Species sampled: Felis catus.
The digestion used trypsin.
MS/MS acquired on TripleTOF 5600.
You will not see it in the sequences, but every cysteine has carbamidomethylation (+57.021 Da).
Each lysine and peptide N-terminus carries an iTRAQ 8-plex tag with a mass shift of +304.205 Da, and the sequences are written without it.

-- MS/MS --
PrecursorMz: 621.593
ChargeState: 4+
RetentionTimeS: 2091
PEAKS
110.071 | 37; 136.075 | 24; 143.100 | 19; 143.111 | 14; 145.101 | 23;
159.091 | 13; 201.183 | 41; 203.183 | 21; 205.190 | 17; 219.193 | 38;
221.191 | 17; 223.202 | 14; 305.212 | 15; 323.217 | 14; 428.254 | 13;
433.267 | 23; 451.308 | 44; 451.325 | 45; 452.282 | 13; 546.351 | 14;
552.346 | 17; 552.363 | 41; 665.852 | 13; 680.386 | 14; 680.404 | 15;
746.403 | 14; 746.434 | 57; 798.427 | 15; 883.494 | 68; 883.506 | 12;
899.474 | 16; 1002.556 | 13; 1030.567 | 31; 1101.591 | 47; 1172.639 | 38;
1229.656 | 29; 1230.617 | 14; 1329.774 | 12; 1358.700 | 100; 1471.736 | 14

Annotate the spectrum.
y1 +K = 451.325, y2 +T = 552.363, y4 +DM = 798.427, y5 +T = 899.474, b1 +Q = 433.267, b2 +L = 546.351, b4 +AE = 746.434, b5 +H = 883.494, b6 +F = 1030.567, b7 +A = 1101.591, b8 +A = 1172.639, b9 +G = 1229.656, b10 +E = 1358.700, imm H = 110.071, tag ion = 305.212

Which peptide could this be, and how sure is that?
QLAEHFAAGEIITDMTK (firm, 99%)

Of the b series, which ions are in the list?
b1, b2, b4, b5, b6, b7, b8, b9 and b10.